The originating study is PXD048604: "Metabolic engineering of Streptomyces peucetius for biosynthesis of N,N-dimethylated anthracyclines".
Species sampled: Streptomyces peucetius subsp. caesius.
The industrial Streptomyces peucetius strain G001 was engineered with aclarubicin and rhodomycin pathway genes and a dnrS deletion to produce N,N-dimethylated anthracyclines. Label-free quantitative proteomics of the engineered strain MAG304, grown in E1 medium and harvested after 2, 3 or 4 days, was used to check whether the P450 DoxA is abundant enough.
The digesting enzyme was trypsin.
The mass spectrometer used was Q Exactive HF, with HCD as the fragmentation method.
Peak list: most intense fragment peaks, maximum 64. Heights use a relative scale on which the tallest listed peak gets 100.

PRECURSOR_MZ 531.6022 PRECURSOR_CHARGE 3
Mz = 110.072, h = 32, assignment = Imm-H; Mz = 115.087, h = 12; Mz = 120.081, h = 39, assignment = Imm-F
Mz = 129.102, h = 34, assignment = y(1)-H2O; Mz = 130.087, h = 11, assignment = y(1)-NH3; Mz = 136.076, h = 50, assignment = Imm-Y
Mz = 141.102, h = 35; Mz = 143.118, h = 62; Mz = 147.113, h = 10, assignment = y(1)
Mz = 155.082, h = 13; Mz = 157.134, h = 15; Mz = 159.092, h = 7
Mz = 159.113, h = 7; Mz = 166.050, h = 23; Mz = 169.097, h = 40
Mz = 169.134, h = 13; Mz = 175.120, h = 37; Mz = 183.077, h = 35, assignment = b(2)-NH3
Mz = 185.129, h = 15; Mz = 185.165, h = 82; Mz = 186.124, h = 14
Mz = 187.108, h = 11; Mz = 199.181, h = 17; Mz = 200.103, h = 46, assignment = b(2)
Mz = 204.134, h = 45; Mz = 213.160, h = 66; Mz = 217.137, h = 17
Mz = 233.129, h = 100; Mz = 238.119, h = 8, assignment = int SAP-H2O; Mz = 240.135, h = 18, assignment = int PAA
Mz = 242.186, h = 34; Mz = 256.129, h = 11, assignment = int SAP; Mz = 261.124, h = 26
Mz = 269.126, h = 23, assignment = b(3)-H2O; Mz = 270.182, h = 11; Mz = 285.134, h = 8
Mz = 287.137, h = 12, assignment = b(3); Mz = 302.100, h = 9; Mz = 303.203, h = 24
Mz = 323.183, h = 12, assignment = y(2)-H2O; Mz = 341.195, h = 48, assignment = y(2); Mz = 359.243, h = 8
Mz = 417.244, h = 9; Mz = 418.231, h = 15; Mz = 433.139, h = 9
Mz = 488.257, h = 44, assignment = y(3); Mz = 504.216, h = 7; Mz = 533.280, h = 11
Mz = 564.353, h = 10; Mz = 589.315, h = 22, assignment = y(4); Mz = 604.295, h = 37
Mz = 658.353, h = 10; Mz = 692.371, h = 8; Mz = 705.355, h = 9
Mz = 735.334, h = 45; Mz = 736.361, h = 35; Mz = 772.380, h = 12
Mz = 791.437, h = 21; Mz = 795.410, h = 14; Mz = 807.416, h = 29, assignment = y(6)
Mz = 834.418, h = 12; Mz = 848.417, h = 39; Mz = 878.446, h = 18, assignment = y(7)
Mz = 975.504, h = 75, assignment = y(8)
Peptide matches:
* AQSAPYPAAFTFH[Carbamidomethyl]K - toss-up
* AQSAPYPAAFTFHK[Carbamidomethyl] - long shot
Same sequence; the site is what is uncertain.
Neutral mass: 1591.785 Da